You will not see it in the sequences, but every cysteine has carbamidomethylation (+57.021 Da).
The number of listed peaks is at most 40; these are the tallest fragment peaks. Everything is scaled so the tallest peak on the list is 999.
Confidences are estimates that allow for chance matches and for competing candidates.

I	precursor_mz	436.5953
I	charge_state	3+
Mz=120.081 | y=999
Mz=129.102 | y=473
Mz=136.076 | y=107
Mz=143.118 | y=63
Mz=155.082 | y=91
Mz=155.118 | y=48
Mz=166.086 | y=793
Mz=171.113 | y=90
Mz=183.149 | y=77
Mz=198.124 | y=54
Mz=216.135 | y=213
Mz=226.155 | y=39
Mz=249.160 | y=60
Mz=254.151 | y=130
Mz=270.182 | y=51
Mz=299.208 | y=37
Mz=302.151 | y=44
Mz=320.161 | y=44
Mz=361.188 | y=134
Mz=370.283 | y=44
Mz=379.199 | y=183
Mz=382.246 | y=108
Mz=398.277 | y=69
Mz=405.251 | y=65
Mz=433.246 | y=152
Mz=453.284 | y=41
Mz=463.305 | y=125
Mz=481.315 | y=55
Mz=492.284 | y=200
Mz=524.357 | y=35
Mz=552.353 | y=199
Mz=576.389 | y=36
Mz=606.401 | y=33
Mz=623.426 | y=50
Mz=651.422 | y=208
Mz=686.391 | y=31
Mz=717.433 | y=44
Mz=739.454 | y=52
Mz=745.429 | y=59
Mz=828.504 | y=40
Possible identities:
1) SKYLPGVKVAVF | 90%
Modified residues: none
Formula: C64H102N14O15
Calculated monoisotopic mass: 1306.7649 Da
Explained intensity: 70%
Bonds covered: 5 of 11
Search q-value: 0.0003
Protein match: Spliceosome RNA helicase DDX39B homolog (hel-1, Q18212)
Location: 133-144
Species: Caenorhabditis elegans
Residues whose order the peaks leave open: S1-K2, P5-V7, K8-V11
Assignments: 120.081 -> imm F, 136.076 -> imm Y, 143.118 -> internal-VA-CO, 155.082 -> internal-PG, 166.086 -> y1, 171.113 -> internal-VA, 198.124 -> b2-H2O, 216.135 -> b2, 254.151 -> internal-PGV, 270.182 -> internal-VAV, 299.208 -> internal-KVA, 361.188 -> b3-H2O, 379.199 -> b3, 382.246 -> internal-PGVK, 398.277 -> internal-VKVA, 405.251 -> internal-KYL, 481.315 -> internal-PGVKV, 492.284 -> b4, 552.353 -> internal-PGVKVA, 717.433 -> a7, 745.429 -> b7

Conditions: Species: Caenorhabditis elegans. Sample conditions: strain: syp-4::ha(ie29); gfp::cosa-1(meIs8); genotype: HA-tagged SYP-4, GFP-tagged COSA-1; material: meiotic nuclei from germline; time: young adult (48 hours after L1); medium: peptone-enriched nematode growth medium with E. coli OP50; treatment: bait: anti-HA antibody (SYP-4::HA); extract: anti-HA immunoprecipitation, in-gel digestion. Digest: chymotrypsin.